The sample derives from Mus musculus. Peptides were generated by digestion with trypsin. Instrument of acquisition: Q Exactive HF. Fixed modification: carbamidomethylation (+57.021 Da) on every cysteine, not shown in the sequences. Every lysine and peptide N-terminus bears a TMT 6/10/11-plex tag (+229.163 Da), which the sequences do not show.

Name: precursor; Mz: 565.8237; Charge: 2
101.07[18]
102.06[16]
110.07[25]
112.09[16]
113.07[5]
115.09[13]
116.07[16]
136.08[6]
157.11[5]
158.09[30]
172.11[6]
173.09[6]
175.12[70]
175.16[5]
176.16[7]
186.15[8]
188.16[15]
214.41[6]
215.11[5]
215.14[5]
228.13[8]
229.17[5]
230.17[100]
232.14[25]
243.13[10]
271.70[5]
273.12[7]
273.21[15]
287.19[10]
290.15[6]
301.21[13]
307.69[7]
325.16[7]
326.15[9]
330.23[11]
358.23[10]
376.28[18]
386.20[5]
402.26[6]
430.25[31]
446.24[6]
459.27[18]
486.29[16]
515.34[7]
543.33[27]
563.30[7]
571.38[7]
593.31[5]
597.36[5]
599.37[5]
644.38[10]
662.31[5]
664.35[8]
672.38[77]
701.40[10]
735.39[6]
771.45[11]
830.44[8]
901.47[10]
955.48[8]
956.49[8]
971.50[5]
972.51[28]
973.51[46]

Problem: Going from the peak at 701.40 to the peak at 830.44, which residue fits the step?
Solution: For a gap of 129.04, the match is glutamate (E), with residue mass 129.04.

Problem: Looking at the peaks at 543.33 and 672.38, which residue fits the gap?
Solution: The spacing of 129.05 matches glutamate (E), whose residue mass is 129.04.

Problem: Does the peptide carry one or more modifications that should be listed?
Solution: No, nothing to report.

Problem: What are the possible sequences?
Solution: AELEVQGR
ID confidence: 0.99

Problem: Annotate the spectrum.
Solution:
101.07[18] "imm(Q)"
102.06[16] "imm(E)"
110.07[25] "none"
112.09[16] "imm(R-NH3)"
113.07[5] "none"
115.09[13] "none"
116.07[16] "none"
136.08[6] "none"
157.11[5] "y1-H2O"
158.09[30] "y1-NH3"
172.11[6] "none"
173.09[6] "none"
175.12[70] "y1"
175.16[5] "none"
176.16[7] "none"
186.15[8] "none"
188.16[15] "none"
214.41[6] "none"
215.11[5] "y2-NH3"
215.14[5] "none"
228.13[8] "none"
229.17[5] "none"
230.17[100] "tag ion"
232.14[25] "y2"
243.13[10] "none"
271.70[5] "none"
273.12[7] "none"
273.21[15] "a1"
287.19[10] "none"
290.15[6] "none"
301.21[13] "b1"
307.69[7] "none"
325.16[7] "none"
326.15[9] "none"
330.23[11] "none"
358.23[10] "none"
376.28[18] "none"
386.20[5] "none"
402.26[6] "a2"
430.25[31] "b2"
446.24[6] "none"
459.27[18] "y4"
486.29[16] "none"
515.34[7] "a3"
543.33[27] "b3"
563.30[7] "none"
571.38[7] "none"
593.31[5] "none"
597.36[5] "none"
599.37[5] "none"
644.38[10] "a4"
662.31[5] "none"
664.35[8] "none"
672.38[77] "b4"
701.40[10] "y6"
735.39[6] "none"
771.45[11] "b5"
830.44[8] "y7"
901.47[10] "none"
955.48[8] "none"
956.49[8] "none"
971.50[5] "none"
972.51[28] "none"
973.51[46] "none"

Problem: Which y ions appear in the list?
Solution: y1, y2, y4, y6 and y7.

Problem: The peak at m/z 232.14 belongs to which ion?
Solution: m/z 232.14 is identified as y2, representing the last 2 residues (GR), charge 1+.

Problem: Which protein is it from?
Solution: Three-prime repair exonuclease 1 (Trex1, Q91XB0), residues 90 to 97.